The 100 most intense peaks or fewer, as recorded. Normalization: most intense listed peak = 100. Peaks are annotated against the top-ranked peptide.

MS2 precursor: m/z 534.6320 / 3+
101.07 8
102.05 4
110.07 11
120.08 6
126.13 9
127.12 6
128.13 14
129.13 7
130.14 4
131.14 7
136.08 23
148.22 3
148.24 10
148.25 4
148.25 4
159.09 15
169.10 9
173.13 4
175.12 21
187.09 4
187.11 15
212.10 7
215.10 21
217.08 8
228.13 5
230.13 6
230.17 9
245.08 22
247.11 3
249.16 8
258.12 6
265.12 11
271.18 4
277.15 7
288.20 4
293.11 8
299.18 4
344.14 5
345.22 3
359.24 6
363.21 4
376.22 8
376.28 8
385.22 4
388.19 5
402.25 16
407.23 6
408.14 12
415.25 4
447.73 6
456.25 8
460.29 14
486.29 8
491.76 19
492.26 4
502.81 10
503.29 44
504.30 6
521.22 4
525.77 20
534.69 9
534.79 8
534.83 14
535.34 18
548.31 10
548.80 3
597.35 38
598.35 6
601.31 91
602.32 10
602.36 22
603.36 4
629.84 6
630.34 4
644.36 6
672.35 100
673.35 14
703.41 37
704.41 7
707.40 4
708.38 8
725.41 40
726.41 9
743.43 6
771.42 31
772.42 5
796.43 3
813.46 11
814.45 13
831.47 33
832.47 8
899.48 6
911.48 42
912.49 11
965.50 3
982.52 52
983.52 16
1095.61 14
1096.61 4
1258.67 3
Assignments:
175.12 y1+ +R
288.20 y2+ +L
345.22 y3+ +G
402.25 y4+ +G
503.29 y5+ +T
602.36 y6+ +V
703.41 y7+ +T
831.47 y8+ +Q
415.25 b3+ +[TMT6plex]-AGG
486.29 b4+ +A
601.31 b5+ +D
672.35 b6+ +A
771.42 b7+ +V
899.48 b8+ +Q
271.18 y2-NH3+
385.22 y4-NH3+
813.46 y8-H2O+
814.45 y8-NH3+
407.23 y8-H2O++
982.52 b9-H2O+
644.36 a6+
743.43 a7+
228.13 int VQ
101.07 Q immonium
230.17 tag ion
126.13 reporter ion
127.12 reporter ion
128.13 reporter ion
129.13 reporter ion
130.14 reporter ion
131.14 reporter ion
504.30 y5+ 13C
602.32 b5+ 13C
603.36 y6+ 13C
673.35 b6+ 13C
704.41 y7+ 13C
772.42 b7+ 13C
832.47 y8+ 13C
983.52 b9-H2O+ 13C
Peptide: [TMT6plex]-AGGADAVQTVTGGLR
Assignment confidence: 0.99
Modified residues: a TMT 6/10/11-plex tag on the N-terminus
Molecular formula: C64[13C]4H117N20[15N]O23
Monoisotopic mass: 1600.8736 Da
Backbone bonds with an ion: 12 of 14

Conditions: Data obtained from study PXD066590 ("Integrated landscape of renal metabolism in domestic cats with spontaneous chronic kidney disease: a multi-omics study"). Taxonomy: Felis catus. Conditions of this sample: material: kidney medulla. Digestion: trypsin. The instrument was Orbitrap Fusion Lumos.